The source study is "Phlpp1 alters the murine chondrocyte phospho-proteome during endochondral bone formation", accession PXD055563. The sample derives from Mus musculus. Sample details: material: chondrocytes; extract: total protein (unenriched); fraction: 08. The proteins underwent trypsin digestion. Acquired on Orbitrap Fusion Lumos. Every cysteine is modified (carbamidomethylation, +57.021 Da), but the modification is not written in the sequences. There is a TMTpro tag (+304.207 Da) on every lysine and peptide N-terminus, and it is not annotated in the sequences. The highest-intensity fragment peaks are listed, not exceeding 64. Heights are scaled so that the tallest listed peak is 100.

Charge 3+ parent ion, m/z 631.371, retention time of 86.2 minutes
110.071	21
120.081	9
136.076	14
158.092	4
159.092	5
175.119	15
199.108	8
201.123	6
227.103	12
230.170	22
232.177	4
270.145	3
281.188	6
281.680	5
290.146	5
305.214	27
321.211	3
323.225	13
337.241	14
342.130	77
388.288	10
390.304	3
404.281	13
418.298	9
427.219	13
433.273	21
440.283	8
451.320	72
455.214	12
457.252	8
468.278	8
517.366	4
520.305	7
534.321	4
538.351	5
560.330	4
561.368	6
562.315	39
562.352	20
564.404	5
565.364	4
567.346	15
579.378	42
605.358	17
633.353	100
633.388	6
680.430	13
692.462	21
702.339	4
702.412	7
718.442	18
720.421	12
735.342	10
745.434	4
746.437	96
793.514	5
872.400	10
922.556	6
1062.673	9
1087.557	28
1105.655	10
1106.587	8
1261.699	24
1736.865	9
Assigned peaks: y1 +K 451.32; y2 +Q 579.38; y3 +I 692.46; b1 +Q 433.27; b2 +E 562.32; b3 +A 633.35; b4 +I 746.44; b7 +PED 1087.56; y2-18 561.37; y2-17 562.35; y2-17^2 281.68; a2 534.32; a3 605.36; a4 718.44; PE-28 internal 199.11; PE internal 227.10; PED internal 342.13; IPED internal 455.21; tag ion 305.21
Rank 1: QEAIPEDIIQK
Confidence in the match: 0.99
Formula: C72[13C]14H144N16[15N]4O26
Bond coverage: 8 of 10
Order not fixed by the main ion series: P5-D7
Looks chimeric with: YVLLEVHYDNPAR, 3+, precursor 631.68. Ions: y1 175.12; y4 457.25; b2 567.35; b3 680.43; y6 735.34; b4 793.51; y7 872.40; b5 922.56